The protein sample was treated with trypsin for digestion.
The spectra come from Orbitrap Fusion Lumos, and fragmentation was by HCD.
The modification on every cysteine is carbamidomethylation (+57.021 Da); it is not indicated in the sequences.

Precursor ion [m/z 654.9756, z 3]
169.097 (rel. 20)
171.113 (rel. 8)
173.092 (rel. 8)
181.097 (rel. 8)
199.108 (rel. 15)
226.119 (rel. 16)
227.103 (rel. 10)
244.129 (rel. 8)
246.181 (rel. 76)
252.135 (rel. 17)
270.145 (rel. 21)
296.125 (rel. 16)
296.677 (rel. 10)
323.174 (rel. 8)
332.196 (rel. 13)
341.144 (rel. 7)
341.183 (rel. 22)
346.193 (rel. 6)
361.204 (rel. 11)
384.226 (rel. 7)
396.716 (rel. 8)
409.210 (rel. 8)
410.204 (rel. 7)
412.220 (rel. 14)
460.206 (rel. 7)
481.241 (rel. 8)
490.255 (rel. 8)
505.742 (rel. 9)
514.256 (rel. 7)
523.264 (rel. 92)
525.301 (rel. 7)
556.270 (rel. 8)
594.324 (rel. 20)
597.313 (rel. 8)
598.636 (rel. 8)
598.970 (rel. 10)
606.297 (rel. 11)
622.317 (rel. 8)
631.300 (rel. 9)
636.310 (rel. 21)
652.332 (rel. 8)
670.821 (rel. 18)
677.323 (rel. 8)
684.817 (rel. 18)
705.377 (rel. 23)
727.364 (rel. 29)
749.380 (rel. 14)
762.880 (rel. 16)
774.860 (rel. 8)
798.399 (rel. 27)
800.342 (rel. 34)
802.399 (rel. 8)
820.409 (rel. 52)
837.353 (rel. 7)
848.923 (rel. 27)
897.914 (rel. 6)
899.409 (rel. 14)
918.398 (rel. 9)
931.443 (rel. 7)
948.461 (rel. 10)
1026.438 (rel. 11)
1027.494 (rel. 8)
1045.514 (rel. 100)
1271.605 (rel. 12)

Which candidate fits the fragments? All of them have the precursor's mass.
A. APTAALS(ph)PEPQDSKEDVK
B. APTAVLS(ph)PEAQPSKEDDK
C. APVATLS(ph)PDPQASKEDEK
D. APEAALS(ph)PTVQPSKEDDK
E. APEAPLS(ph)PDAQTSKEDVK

A, APTAALS(ph)PEPQDSKEDVK.

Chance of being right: 0.99
Peak annotations: b2 at 169.097, PT-CO internal at 171.113, TA internal at 173.092, PT-H2O internal at 181.097, PT internal at 199.108, PQ internal at 226.119, PE internal at 227.103, TAA internal at 244.129, y2 at 246.181, b3-H2O at 252.135, b3 at 270.145, b4-H2O at 323.174, PQD internal at 341.144, b4 at 341.183, y3 at 361.204, a5 at 384.226, b5 at 412.220, DSKE internal at 460.206, y4 at 490.255, y9-H2O++ at 514.256, y9++ at 523.264, b6 at 525.301, PQDSK internal at 556.270, b7-H3PO4 at 594.324, parent-H3PO4+++ at 622.317, y11++ at 636.310, y12-H3PO4++ at 670.821, y6 at 705.377, y13-H3PO4++ at 727.364, y14-H3PO4++ at 762.880, y15-H3PO4++ at 798.399, y7-H2O at 802.399, y7 at 820.409, y16-H3PO4++ at 848.923, y16++ at 897.914, b9 at 918.398, y8-NH3 at 931.443, y8 at 948.461, y9-H2O at 1027.494, y9 at 1045.514, y11 at 1271.605